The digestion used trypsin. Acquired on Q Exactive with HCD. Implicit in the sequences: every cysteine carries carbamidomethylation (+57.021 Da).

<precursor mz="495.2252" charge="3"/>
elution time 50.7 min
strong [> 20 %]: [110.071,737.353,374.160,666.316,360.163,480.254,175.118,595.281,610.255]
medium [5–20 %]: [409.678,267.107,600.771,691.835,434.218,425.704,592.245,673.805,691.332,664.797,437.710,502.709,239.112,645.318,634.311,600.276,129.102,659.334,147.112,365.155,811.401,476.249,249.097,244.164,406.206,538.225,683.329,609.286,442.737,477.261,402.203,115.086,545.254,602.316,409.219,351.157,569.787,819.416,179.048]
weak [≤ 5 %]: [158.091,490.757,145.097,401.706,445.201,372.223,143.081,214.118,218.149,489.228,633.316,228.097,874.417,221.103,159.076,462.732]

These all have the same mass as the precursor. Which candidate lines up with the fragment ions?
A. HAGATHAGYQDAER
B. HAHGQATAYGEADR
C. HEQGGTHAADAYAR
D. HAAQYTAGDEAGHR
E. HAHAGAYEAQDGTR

Chosen: C (HEQGGTHAADAYAR).

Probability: 99%
Matched peaks:
- 110.071: immonium H
- 115.086: internal AA-CO
- 143.081: internal AA
- 158.091: y1-NH3
- 159.076: internal GT
- 175.118: y1
- 239.112: a2
- 249.097: b2-H2O
- 267.107: b2
- 365.155: b7-H2O^2
- 374.160: b7^2
- 409.219: y3
- 409.678: b8^2
- 437.710: y8^2
- 445.201: b9^2
- 480.254: y4
- 502.709: b10^2
- 538.225: b11^2
- 545.254: y11^2
- 592.245: b6-H2O
- 595.281: y5
- 600.276: y12-H2O^2
- 600.771: y12-NH3^2
- 609.286: y12^2
- 610.255: b6
- 664.797: y13-H2O^2
- 666.316: y6
- 673.805: y13^2
- 737.353: y7
- 874.417: y8